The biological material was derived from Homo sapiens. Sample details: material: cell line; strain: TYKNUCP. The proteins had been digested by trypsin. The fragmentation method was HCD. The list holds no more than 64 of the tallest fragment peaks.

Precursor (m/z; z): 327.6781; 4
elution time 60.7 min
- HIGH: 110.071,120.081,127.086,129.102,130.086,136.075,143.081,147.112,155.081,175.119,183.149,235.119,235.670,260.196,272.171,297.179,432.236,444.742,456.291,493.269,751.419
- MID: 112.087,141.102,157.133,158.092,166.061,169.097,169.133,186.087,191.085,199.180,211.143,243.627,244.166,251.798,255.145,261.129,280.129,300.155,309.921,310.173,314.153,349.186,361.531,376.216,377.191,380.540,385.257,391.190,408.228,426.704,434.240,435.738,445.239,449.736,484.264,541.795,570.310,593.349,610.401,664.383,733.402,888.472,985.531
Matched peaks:
175.119  y1 +R
272.171  y2 +P
385.257  y3 +L
456.291  y4 +A
593.349  y5 +H
297.179  y5^2
664.383  y6 +A
751.419  y7 +S
376.216  y7^2
888.472  y8 +H
444.742  y8^2
985.531  y9 +P
493.269  y9^2
541.795  y10^2 +P
361.531  y10^3
570.310  y11^2 +G
380.540  y11^3
309.921  y12^4 +P
169.097  b2 +AP
426.704  b9^2
158.092  y1-NH3
255.145  y2-NH3
733.402  y7-H2O
435.738  y8-H2O^2
484.264  y9-H2O^2
141.102  a2
127.086  internal-PG-CO
155.081  internal-PG
183.149  internal-LP-CO
211.143  internal-LP
235.119  internal-PH
349.186  internal-PGPP
110.071  imm(H)
112.087  imm(R-NH3)
310.173  y12^4 iso1
First choice: APGPPHSAHALPR
P(correct): 99%
Mods: none
Elemental formula: C58H90N20O15
Precursor error: -4.7 ppm
Cleavages seen: 12 of 12
Protein match: G2 and S phase-expressed protein 1 (GTSE1, Q9NYZ3)
Location: 202-214
Protein's organism: Homo sapiens
Observed mass: 1306.683 Da
Order not shown by the fragments: none